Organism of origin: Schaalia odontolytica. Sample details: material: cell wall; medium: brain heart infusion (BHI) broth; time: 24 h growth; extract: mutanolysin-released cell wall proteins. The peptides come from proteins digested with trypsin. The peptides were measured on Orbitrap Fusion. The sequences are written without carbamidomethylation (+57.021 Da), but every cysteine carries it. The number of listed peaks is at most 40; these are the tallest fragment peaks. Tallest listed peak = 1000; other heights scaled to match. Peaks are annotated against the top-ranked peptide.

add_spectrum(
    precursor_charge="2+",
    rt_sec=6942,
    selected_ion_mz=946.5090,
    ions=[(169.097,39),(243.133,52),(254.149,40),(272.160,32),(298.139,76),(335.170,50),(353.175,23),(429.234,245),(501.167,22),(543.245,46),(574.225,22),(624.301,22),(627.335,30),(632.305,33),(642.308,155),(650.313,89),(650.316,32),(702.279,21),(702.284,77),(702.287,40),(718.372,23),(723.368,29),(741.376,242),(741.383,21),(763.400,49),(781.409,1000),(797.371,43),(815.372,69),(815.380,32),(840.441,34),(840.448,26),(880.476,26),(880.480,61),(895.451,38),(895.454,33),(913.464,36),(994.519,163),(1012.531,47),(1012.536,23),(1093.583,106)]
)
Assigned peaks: 429.234 y4, 627.335 y6, 781.409 y8, 880.476 y9, 272.160 b3, 913.464 b10, 1012.531 b11, 243.133 y2-H2O, 763.400 y8-H2O, 254.149 b3-H2O, 895.451 b10-H2O, 994.519 b11-H2O, 1093.583 b12-H2O, 169.097 int. PA, 298.139 int. PAE, 543.245 int. PAGSTE
Top hit: VATVPAGSTEVVPGPTPAEL
How sure: 90%
Mods: none
Calculated monoisotopic mass: 1890.9939 Da
Mass error: +5.1 ppm
Cleavages seen: 6 of 19
Observed mass: 1891.003 Da
Cleavage: one end was not made by the enzyme
Stretches of unproven order: V1-T3, V4-E10, P13-G14, P15-T16, P17-L20